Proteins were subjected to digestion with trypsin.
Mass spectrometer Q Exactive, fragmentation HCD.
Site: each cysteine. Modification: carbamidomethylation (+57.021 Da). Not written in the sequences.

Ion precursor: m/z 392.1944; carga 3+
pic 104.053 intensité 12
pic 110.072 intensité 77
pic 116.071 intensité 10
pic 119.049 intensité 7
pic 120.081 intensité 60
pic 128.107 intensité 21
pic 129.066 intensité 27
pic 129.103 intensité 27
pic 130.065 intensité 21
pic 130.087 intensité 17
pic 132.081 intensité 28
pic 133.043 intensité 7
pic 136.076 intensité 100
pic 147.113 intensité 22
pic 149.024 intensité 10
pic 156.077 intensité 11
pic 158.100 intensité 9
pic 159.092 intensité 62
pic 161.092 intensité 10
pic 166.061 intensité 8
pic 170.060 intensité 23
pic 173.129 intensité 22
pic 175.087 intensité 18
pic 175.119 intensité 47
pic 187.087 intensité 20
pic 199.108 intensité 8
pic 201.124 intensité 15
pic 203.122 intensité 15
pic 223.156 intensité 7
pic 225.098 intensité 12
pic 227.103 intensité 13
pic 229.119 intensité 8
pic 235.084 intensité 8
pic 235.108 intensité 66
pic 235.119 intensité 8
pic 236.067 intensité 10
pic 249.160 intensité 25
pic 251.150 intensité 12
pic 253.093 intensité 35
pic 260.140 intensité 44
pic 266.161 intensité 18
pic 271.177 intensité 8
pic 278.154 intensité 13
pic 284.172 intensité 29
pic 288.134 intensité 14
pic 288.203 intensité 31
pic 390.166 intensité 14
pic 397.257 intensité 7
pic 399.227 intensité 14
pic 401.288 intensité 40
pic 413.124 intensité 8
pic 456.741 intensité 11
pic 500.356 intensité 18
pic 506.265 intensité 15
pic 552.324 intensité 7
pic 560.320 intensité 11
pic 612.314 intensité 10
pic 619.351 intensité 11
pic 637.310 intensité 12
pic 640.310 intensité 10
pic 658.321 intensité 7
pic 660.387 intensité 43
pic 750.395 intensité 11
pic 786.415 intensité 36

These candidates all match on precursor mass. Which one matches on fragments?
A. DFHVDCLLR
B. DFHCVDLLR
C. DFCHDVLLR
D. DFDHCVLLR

Best fit: D
Ion matches (b and y): 4 for A, 4 for B, 5 for C and 7 for D.

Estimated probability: 99%
Marked peaks: 110.072: H immonium | 120.081: F immonium | 133.043: C(cam) immonium | 175.119: y1 | 235.108: a2 | 271.177: y2-NH3 | 288.203: y2 | 399.227: y6^2 | 401.288: y3 | 413.124: DHC internal | 456.741: y7^2 | 500.356: y4 | 660.387: y5